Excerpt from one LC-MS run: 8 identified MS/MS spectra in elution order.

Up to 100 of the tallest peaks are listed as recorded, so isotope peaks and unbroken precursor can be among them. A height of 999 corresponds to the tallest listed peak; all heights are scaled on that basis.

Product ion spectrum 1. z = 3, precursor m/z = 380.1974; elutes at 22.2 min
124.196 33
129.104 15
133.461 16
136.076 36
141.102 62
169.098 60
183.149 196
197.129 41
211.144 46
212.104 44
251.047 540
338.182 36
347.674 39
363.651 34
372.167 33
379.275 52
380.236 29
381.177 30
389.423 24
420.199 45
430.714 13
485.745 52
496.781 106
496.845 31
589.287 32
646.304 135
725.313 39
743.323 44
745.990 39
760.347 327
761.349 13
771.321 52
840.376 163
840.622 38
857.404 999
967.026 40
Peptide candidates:
* APLPNGNHRY (prob. 0.99)
Precursor mass error: +2.1 ppm
Intensity explained: 64%
Source protein: Zinc finger protein ZFPM1 (ZFPM1, Q8IX07)
Order taken from the database: A1-P2, N7-H8, R9-Y10
Marked peaks: y2 at 338.182, y4 at 589.287, y5 at 646.304, y6 at 760.347, y7 at 857.404, y8^2 at 485.745, b2 at 169.098, y6-NH3 at 743.323, y6-NH3^2 at 372.167, y7-NH3 at 840.376, a2 at 141.102, internal PL-CO at 183.149, internal PL at 211.144, internal PN at 212.104, Imm-Y at 136.076, y6 isotope at 761.349

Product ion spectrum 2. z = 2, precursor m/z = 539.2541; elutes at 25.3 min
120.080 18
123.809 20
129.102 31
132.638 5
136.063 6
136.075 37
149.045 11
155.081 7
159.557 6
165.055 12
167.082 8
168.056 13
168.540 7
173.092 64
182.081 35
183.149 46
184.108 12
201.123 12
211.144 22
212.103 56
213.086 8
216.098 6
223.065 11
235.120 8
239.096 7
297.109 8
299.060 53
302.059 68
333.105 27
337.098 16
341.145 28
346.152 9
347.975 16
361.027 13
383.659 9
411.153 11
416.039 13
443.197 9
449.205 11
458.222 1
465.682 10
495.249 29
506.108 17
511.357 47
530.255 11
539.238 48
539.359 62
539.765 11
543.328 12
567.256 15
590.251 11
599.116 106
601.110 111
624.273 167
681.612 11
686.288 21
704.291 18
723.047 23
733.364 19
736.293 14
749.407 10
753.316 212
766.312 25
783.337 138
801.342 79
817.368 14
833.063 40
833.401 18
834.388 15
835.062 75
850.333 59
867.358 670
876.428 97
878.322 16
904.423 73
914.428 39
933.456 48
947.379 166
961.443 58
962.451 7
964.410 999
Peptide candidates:
* LPNEGRNDY (prob. 0.99)
Precursor mass error: +4.6 ppm
Intensity explained: 59%
Source protein: Engulfment and cell motility protein 2 (ELMO2, Q96JJ3)
Order taken from the database: none
Marked peaks: y1 at 182.081, y2 at 297.109, y3 at 411.153, y4 at 567.256, y5 at 624.273, y6 at 753.316, y7 at 867.358, y8 at 964.410, b2 at 211.144, y6-NH3 at 736.293, y7-NH3 at 850.333, y8-NH3 at 947.379, a2 at 183.149, internal PN-CO at 184.108, internal PN at 212.103, internal PNE at 341.145, internal GRND at 443.197, Imm-Y at 136.075

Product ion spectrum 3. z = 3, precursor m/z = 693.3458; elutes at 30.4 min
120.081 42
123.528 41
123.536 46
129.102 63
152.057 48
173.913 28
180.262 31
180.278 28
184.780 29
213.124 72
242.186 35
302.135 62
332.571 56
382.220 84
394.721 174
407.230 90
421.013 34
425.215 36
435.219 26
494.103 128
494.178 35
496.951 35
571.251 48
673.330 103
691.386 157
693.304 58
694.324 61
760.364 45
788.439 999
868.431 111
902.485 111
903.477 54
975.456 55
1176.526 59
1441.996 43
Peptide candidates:
* DPKANFSTNNSNPGARPPPP (prob. 0.90)
Precursor mass error: +8.6 ppm
Intensity explained: 64%
Source protein: Activated CDC42 kinase 1 (TNK2, Q07912)
Order taken from the database: D1-F6, T8-N9, N10-S11, G14-R16
Marked peaks: y2 at 213.124, y4 at 407.230, y7 at 691.386, y8 at 788.439, y8^2 at 394.721, y9 at 902.485, b6 at 673.330, b7 at 760.364, b9 at 975.456, b11 at 1176.526, internal PGAR at 382.220, Imm-F at 120.081

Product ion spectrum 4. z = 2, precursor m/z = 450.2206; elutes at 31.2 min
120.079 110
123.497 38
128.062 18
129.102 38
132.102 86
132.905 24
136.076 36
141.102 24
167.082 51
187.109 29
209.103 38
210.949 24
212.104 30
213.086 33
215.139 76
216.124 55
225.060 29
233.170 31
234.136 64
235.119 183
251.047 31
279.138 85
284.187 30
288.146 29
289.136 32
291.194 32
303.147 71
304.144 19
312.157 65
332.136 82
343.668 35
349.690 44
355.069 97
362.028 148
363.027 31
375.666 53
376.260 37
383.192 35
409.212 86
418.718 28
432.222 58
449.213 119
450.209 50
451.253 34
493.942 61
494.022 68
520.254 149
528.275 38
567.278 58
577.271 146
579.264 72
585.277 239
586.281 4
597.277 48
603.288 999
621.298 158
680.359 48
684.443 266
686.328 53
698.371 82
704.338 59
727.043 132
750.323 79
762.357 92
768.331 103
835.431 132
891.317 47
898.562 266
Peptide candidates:
* HPDVATM(+15.99)L (prob. 0.95)
Precursor mass error: +5.3 ppm
Intensity explained: 42%
Order taken from the database: D3-A5
Marked peaks: y1 at 132.102, y2 at 279.138, y7 at 762.357, b2 at 235.119, b5 at 520.254, b6 at 621.298, b7 at 768.331, y2-CH4SO at 215.139, y7-CH4SO at 698.371, b3-H2O at 332.136, b6-H2O at 603.288, b7-CH4SO at 704.338, b7-H2O at 750.323, b7-H2O^2 at 375.666, internal PDV at 312.157, internal PDVA at 383.192

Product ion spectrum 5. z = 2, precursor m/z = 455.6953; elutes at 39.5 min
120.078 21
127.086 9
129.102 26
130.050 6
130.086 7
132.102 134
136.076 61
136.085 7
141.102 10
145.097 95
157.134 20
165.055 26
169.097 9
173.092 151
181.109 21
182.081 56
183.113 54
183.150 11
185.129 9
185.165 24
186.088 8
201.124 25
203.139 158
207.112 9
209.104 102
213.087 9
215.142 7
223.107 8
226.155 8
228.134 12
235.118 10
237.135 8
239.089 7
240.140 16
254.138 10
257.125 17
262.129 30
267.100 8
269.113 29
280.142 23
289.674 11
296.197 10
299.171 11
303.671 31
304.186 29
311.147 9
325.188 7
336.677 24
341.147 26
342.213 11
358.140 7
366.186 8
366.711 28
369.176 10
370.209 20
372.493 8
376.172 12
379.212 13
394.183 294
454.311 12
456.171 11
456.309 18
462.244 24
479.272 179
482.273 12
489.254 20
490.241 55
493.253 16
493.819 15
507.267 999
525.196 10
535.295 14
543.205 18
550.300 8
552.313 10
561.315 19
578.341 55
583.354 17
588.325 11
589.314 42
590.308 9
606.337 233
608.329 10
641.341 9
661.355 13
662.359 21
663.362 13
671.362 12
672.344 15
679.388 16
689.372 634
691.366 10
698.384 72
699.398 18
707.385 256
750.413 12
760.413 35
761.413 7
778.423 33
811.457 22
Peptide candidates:
* DPAGDSVSY (prob. 0.90)
Precursor mass error: +4.9 ppm
Intensity explained: 4%
Source protein: Signal-regulatory protein beta-1 (SIRPB1, O00241)
Order taken from the database: D1-P2, A3-G4, D5-S6
Marked peaks: y1 at 182.081, y2 at 269.113, b2 at 213.087, b4 at 341.147, b6 at 543.205, b6-H2O at 525.196, Imm-Y at 136.076
Further peaks fit a co-eluting peptide: HAANIVTAI, charge 2, m/z 455.26; its peaks: y1 at 132.102, y2 at 203.139, b2 at 209.104, b3 at 280.142, y3 at 304.186, b4 at 394.183, b5 at 507.267, b6 at 606.337, b7 at 707.385, b8 at 778.423

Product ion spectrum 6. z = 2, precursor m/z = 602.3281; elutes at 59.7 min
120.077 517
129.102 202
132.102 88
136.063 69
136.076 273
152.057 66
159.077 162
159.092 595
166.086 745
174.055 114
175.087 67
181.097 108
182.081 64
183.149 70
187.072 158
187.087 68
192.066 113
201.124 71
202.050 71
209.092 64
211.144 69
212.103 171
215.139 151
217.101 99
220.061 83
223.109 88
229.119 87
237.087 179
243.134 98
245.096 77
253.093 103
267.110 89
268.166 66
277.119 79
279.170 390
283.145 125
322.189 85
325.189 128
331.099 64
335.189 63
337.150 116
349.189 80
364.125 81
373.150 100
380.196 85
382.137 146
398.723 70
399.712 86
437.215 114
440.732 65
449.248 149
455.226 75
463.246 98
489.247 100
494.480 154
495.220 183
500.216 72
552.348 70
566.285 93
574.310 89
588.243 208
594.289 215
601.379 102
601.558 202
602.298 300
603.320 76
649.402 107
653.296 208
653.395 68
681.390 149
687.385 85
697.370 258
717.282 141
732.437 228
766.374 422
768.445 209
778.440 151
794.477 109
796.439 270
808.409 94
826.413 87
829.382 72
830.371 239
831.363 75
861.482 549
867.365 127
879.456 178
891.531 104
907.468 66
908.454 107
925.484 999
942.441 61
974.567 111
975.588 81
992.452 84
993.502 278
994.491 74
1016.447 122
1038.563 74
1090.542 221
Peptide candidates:
* LPNILTDDRF (prob. 0.99)
Precursor mass error: +10.1 ppm
Intensity explained: 17%
Source protein: Nucleolar protein 10 (NOL10, Q9BSC4)
Order taken from the database: T6-D7
Marked peaks: y1 at 166.086, y2 at 322.189, y3 at 437.215, y5 at 653.296, y6 at 766.374, y7 at 879.456, y8 at 993.502, y9 at 1090.542, b2 at 211.144, b3 at 325.189, b9 at 1038.563, a2 at 183.149

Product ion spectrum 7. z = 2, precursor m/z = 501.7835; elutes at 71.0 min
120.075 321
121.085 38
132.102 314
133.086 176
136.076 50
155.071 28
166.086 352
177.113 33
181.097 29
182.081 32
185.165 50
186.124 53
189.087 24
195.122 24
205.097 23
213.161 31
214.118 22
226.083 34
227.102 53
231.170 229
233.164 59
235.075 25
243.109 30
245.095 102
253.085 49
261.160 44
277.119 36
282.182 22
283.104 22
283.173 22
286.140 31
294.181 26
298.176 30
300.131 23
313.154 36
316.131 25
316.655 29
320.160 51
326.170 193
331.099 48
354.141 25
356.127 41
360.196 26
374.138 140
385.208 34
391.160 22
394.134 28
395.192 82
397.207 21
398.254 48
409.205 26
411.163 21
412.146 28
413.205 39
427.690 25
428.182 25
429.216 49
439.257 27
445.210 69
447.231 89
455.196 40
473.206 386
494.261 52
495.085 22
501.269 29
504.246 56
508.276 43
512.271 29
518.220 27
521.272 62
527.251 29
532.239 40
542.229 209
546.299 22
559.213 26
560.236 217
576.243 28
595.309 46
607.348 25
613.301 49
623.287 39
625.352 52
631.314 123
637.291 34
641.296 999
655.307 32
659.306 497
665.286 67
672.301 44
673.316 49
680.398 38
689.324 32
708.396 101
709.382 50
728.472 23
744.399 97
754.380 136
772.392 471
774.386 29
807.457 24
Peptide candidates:
* M(+15.99)PEVSVLVL (prob. 0.99)
Precursor mass error: +5.7 ppm
Intensity explained: 58%
Source protein: Cullin-7 (CUL7, Q14999)
Order taken from the database: M1-P2
Marked peaks: y1 at 132.102, y2 at 231.170, b2 at 245.095, b3 at 374.138, b4 at 473.206, b5 at 560.236, b6 at 659.306, b7 at 772.392, y2-H2O at 213.161, b2-CH4SO at 181.097, b3-H2O at 356.127, b4-CH4SO at 409.205, b4-H2O at 455.196, b5-H2O at 542.229, b6-CH4SO at 595.309, b6-H2O at 641.296, b7-CH4SO at 708.396, b7-H2O at 754.380, b8-CH4SO at 807.457, a4 at 445.210, a6 at 631.314, a7 at 744.399, internal PE at 227.102, internal PEV at 326.170, internal PEVS at 413.205, internal PEVSV at 512.271, internal PEVSVL at 625.352

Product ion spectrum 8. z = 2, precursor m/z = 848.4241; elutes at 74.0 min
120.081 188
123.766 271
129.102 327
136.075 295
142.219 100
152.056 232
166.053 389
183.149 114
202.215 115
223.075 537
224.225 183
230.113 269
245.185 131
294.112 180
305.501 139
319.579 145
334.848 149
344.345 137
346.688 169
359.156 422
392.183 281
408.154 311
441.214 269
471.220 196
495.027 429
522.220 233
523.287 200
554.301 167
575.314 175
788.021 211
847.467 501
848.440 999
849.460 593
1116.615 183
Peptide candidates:
* TQEYILALNELNAGM(+15.99) (prob. 0.99)
Precursor mass error: +8.9 ppm
Intensity explained: 31%
Source protein: C-Maf-inducing protein (CMIP, Q8IY22)
Order taken from the database: T1-Q2, I5-L11
Marked peaks: y1 at 166.053, y2 at 223.075, y3 at 294.112, y4 at 408.154, b2 at 230.113, b3 at 359.156, b4 at 522.220, internal NELN at 471.220, Imm-Y at 136.075

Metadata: Sample: Homo sapiens. Conditions of this sample: strain: C1R.B*35:01; material: B-lymphoblastoid cells; genotype: transfected with HLA-B*35:01; treatment: uninfected; extract: HLA class I peptides immunopurified with W6/32 antibody; fraction: pool 8. The peptides went into the measurement without being digested by a protease. Note that the instrument was Q Exactive.